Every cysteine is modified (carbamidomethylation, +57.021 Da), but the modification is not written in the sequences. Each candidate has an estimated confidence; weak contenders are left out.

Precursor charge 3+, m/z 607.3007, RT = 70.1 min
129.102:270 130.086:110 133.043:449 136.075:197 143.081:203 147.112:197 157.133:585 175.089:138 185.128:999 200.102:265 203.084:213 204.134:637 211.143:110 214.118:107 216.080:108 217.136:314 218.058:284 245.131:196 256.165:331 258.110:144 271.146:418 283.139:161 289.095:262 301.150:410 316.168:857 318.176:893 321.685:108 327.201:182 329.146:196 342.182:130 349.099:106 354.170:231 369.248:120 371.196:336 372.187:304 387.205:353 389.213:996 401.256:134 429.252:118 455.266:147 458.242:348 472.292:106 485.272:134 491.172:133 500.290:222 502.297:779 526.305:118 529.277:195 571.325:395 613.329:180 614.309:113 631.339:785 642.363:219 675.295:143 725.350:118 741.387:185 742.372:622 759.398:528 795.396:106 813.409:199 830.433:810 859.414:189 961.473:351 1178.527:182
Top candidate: LAMLAAAGCMAQELANGK
Match confidence: very high, 99%
Molecular formula: C75H130N22O24S3; Theoretical neutral mass: 1818.8790 Da; Backbone bonds with an ion: 15 of 17; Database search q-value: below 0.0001; Neutral mass: 1818.880 Da; Order taken from the database: L1-A2, G8-C9
Identified fragments: {"147.112": "y1", "204.134": "y2", "318.176": "y3", "389.213": "y4", "502.297": "y5", "631.339": "y6", "759.398": "y7", "830.433": "y8", "961.473": "y9", "1178.527": "y11", "185.128": "b2", "316.168": "b3", "429.252": "b4", "500.290": "b5", "571.325": "b6", "642.363": "b7", "859.414": "b9", "129.102": "y1-H2O", "130.086": "y1-NH3", "301.150": "y3-NH3", "372.187": "y4-NH3", "485.272": "y5-NH3", "613.329": "y6-H2O", "614.309": "y6-NH3", "741.387": "y7-H2O", "742.372": "y7-NH3", "371.196": "y7-H2O++", "813.409": "y8-NH3", "157.133": "a2", "401.256": "a4", "472.292": "a5", "143.081": "int AA", "175.089": "int AM-CO", "200.102": "int AQ", "203.084": "int AM", "214.118": "int AAA", "217.136": "int ML-CO", "218.058": "int GC", "245.131": "int ML", "256.165": "int LAA", "258.110": "int QE", "289.095": "int AGC", "327.201": "int LAAA", "329.146": "int AQE", "349.099": "int GCM", "387.205": "int AMLA", "491.172": "int CMAQ", "133.043": "imm C(cam)"}

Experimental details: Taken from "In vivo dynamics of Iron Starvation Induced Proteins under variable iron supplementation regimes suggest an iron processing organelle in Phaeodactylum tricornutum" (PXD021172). Sample source (organism): Phaeodactylum tricornutum. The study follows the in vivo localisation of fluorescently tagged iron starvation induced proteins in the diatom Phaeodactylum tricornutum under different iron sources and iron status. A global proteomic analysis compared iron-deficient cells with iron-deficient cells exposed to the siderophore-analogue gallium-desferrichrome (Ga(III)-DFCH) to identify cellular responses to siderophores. Sample conditions: material: cells. The protein sample was treated with trypsin for digestion. Spectra from Q Exactive Plus.